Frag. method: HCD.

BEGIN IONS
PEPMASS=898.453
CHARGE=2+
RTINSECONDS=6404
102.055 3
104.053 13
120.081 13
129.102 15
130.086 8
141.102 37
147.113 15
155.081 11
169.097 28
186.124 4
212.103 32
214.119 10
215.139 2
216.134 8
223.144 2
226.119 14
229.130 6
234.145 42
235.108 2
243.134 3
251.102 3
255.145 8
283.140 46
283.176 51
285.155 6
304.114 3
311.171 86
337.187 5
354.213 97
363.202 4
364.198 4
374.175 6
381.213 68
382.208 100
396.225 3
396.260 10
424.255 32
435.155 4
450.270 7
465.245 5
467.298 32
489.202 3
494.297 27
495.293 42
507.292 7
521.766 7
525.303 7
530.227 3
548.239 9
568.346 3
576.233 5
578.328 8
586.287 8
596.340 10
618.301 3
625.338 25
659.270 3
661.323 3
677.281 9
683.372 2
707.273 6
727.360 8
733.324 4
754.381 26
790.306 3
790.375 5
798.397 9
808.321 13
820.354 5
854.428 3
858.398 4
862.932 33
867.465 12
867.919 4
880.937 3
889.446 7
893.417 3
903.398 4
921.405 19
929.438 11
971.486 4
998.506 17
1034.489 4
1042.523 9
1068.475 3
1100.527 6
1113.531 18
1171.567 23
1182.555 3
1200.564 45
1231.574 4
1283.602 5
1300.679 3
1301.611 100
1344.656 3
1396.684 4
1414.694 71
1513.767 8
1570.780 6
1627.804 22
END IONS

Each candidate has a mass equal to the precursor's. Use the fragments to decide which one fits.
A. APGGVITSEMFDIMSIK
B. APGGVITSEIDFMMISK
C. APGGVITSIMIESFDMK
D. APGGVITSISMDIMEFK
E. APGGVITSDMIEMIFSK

APGGVITSDMIEMIFSK, listed as E. b and y ions with a match: 16 for A, 17 for B, 16 for C, 16 for D and 27 for E.

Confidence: 99%
Marked peaks:
- 102.055: E immonium
- 104.053: M immonium
- 120.081: F immonium
- 129.102: y(1)-H2O
- 130.086: y(1)-NH3
- 141.102: a(2)
- 147.113: y(1)
- 155.081: int PG
- 169.097: b(2)
- 212.103: int PGG
- 214.119: int GGV
- 215.139: int IT
- 216.134: y(2)-H2O
- 226.119: b(3)
- 234.145: y(2)
- 235.108: int FS
- 243.134: int IE
- 255.145: a(4)
- 283.140: b(4)
- 304.114: int TSD
- 311.171: int PGGV
- 354.213: a(5)
- 363.202: y(3)-H2O
- 364.198: b(5)-H2O
- 374.175: int MIE
- 381.213: y(3)
- 382.208: b(5)
- 424.255: int PGGVI
- 435.155: int TSDM
- 467.298: a(6)
- 489.202: int DMIE
- 494.297: y(4)
- 495.293: b(6)
- 525.303: int PGGVIT
- 568.346: a(7)
- 578.328: b(7)-H2O
- 596.340: b(7)
- 625.338: y(5)
- 683.372: b(8)
- 754.381: y(6)
- 798.397: b(9)
- 854.428: y(16)-NH3^2+
- 862.932: y(16)^2+
- 867.465: y(7)
- 889.446: parent-H2O^2+
- 929.438: b(10)
- 998.506: y(8)
- 1042.523: b(11)
- 1113.531: y(9)
- 1171.567: b(12)
- 1182.555: y(10)-H2O
- 1200.564: y(10)
- 1283.602: y(11)-H2O
- 1301.611: y(11)
- 1396.684: y(12)-H2O
- 1414.694: y(12)
- 1513.767: y(13)
- 1570.780: y(14)
- 1627.804: y(15)